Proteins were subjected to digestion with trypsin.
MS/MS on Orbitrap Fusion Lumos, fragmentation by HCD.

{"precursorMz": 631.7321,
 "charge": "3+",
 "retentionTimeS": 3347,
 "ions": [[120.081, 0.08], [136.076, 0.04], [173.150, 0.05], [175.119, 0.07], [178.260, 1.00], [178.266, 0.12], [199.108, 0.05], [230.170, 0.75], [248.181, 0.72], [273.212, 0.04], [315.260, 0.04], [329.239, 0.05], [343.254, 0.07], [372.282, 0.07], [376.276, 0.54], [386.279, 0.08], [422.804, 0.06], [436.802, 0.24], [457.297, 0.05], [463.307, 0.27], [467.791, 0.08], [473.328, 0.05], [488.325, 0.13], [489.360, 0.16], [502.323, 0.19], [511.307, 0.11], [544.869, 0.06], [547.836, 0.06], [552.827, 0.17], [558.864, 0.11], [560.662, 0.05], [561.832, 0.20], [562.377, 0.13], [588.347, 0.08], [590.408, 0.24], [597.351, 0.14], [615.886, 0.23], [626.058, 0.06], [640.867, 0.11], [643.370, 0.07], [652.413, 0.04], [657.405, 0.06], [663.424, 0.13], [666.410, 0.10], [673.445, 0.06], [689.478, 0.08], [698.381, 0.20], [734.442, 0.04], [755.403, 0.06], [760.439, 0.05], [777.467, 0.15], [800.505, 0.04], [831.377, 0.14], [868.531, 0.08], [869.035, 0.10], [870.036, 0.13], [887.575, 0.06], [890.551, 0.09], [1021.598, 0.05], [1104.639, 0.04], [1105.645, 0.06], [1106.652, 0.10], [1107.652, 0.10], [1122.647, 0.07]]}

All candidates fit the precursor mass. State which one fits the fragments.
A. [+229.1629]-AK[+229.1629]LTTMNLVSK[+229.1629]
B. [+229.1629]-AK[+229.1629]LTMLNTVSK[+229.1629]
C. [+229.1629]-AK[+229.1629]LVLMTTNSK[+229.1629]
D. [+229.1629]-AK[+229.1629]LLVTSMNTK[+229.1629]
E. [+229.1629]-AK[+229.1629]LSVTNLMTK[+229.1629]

[+229.1629]-AK[+229.1629]LTMLNTVSK[+229.1629], labeled B. Matched ions (b and y): 10 for A, 14 for B, 5 for C, 4 for D and 4 for E.

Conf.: almost certain
Matched peaks:
mz,ion
230.17,whole tag
376.28,y1
463.31,y2
436.80,b4^2
615.89,b7^2
502.32,b5^2
777.47,y5
562.38,y3
663.42,y4
558.86,b6^2
666.41,b8^2
890.55,y6
386.28,b3^2
1122.65,y8
657.41,b8-H2O^2
626.06,precursor-NH3^3
1021.60,y7
760.44,y5-NH3
1104.64,y8-H2O
273.21,a1